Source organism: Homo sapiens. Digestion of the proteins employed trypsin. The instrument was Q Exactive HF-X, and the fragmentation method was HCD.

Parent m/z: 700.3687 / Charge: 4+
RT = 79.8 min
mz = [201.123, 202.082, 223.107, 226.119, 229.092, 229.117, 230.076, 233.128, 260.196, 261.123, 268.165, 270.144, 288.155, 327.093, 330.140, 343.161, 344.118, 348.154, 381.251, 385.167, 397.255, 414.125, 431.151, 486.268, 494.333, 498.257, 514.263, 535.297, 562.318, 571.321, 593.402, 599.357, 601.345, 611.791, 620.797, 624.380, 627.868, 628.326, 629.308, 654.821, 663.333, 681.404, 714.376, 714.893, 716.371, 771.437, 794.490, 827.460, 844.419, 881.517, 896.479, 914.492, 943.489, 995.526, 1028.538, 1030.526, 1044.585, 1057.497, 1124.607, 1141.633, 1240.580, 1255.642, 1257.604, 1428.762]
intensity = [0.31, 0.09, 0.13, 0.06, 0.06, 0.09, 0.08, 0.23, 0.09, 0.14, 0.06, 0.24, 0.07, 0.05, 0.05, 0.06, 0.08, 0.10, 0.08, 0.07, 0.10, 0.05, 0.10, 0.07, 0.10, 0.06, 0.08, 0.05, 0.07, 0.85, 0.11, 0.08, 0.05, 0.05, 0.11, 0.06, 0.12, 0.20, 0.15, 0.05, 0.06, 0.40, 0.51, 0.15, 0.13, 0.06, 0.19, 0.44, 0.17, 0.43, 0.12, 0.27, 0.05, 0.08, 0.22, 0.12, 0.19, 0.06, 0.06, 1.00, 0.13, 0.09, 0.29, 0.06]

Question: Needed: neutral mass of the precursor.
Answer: 2797.446 Da [(m/z − 1.00728) × 4].

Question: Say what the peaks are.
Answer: 260.20 [y(2)], 397.26 [y(3)], 624.38 [y(5)], 681.40 [y(6)], 794.49 [y(7)], 881.52 [y(8)], 1044.59 [y(9)], 1141.63 [y(10)], 571.32 [y(10)++], 627.87 [y(11)++], 714.89 [y(13)++], 771.44 [y(14)++], 201.12 [b(2)], 486.27 [b(4)], 599.36 [b(5)], 714.38 [b(6)], 827.46 [b(7)], 914.49 [b(8)], 1028.54 [b(9)], 1257.60 [b(11)], 629.31 [b(11)++], 1124.61 [y(10)-NH3], 562.32 [y(10)-H2O++], 896.48 [b(8)-H2O], 1240.58 [b(11)-NH3], 620.80 [b(11)-NH3++], 202.08 [SN internal], 229.09 [NN internal], 229.12 [LD internal], 230.08 [ND internal], 233.13 [PY-CO internal], 261.12 [PY internal], 270.14 [ISS-H2O internal], 288.16 [ISS internal], 343.16 [NDI internal], 344.12 [NND internal], 431.15 [SNND internal], 514.26 [ERLD internal]

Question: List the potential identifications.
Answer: SLERLDLSNNDISSLPYSLGNLHLK
Chance of being right: 0.90
Probably mixed in: SYPGLLIVPQSVQDNALQR (3+), giving 348.15 [b(3)], 601.35 [y(5)], 716.37 [y(6)], 844.42 [y(7)], 943.49 [y(8)], 1030.53 [y(9)], 1255.64 [y(11)]